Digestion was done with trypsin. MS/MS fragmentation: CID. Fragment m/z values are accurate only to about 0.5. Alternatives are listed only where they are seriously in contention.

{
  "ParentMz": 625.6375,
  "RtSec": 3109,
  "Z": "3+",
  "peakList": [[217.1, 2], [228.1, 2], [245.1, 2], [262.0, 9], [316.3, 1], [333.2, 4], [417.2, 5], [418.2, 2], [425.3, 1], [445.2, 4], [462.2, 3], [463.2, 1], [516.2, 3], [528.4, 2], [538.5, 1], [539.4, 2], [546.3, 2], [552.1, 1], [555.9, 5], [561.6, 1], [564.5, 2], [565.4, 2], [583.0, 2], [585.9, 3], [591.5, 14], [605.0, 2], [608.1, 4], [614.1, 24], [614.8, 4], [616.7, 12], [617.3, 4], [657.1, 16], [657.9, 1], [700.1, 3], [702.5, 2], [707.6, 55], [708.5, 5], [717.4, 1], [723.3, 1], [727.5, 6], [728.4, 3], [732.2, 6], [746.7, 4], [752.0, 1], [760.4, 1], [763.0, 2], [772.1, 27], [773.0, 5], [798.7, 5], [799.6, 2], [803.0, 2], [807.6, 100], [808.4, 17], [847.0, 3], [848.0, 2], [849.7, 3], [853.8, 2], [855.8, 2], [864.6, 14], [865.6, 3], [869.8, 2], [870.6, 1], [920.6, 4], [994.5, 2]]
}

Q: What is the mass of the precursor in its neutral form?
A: 1873.891 Da. Working: subtract the proton mass 1.00728 from the m/z, then multiply by 3.

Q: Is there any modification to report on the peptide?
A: No modification to report.

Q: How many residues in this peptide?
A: It contains 17 residues.

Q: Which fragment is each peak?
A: b2 = 262.0 | b3 = 333.2 | b4-NH3 = 445.2 | b4 = 462.2 | y10++ = 555.9 | y11++ = 591.5 | y12++ = 657.1 | y13++ = 707.6 | y14++ = 772.1 | y15++ = 807.6 | y16++ = 864.6

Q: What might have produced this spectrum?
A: FNAETMAYQTDKGTGIK (confident)

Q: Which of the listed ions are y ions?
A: y10, y11, y12, y13, y14, y15 and y16.

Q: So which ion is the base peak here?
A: m/z: 807.6 | Ion: y15++ | Description: the last 15 residues (AETMAYQTDKGTGIK), charge 2+

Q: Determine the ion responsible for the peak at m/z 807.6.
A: The m/z 807.6 peak is y15++, meaning the last 15 residues (AETMAYQTDKGTGIK), charge 2+.